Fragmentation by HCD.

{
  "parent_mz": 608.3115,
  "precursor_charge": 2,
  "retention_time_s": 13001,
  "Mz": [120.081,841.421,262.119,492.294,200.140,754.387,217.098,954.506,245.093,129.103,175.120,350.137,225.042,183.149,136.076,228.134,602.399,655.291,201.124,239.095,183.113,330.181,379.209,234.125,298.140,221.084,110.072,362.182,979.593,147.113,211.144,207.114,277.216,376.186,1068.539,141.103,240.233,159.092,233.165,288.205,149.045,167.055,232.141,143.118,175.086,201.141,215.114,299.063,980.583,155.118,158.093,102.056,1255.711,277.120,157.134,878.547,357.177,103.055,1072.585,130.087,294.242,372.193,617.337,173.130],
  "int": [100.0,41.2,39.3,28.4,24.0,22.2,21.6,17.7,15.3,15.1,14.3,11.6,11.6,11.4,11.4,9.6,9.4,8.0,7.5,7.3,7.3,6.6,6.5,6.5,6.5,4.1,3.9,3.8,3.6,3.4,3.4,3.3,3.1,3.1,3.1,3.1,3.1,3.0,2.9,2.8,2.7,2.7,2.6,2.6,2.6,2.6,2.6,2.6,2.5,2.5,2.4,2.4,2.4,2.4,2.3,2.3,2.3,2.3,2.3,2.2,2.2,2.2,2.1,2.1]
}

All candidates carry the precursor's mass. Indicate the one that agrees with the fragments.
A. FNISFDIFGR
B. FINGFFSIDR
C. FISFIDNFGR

(A)
Count of matched b and y ions: 9 for A, 3 for B and 4 for C.

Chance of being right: 99%
Assigned peaks: F immonium at 120.081, y1-17 at 158.093, int. IS-28 at 173.130, y1 at 175.120, int. IS-18 at 183.113, int. NI-28 at 200.140, int. IS at 201.124, int. NI-28 13C at 201.141, y2-17 at 215.114, int. NI at 228.134, y2 at 232.141, a2 at 234.125, b2-17 at 245.093, b2 at 262.119, int. SFD at 350.137, y3-17 at 362.182, int. FDI at 376.186, y3 at 379.209, y4 at 492.294, y6 at 754.387, y7 at 841.421, y8 at 954.506, y9 at 1068.539